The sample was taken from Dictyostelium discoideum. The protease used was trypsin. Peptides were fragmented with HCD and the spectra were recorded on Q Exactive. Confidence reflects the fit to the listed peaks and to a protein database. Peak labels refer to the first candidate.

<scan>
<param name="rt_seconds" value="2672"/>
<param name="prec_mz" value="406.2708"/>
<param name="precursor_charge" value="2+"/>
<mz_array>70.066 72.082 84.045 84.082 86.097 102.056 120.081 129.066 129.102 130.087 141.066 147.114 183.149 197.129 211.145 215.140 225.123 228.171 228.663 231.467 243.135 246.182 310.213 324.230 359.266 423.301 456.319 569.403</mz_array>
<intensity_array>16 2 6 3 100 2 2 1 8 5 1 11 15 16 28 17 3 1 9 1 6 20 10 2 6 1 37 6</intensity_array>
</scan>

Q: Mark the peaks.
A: y1 +K at 147.114; y2 +V at 246.182; y3 +L at 359.266; y4 +P at 456.319; y4²⁺ at 228.663; y5 +L at 569.403; b2 +EL at 243.135; y1-H2O at 129.102; y1-NH3 at 130.087; y2-H2O at 228.171; b2-H2O at 225.123; a1 at 102.056; a2 at 215.140; int(LP-CO) at 183.149; int(LP) at 211.145; int(PLV) at 310.213; int(LLP) at 324.230; int(LPLV) at 423.301; immonium P at 70.066; immonium V at 72.082; immonium E-H2O at 84.045; immonium K-NH3 at 84.082; immonium L/I at 86.097

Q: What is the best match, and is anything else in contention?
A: ELLPLVK
Confidence: 0.98

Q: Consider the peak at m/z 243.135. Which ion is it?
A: The m/z 243.135 peak is b2, meaning the first 2 residues (EL), charge 1+.

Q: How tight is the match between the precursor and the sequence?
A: Error +6.8 ppm vs. calculated m/z 406.2680.

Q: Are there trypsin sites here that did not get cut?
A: None were missed.

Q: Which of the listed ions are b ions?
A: b2.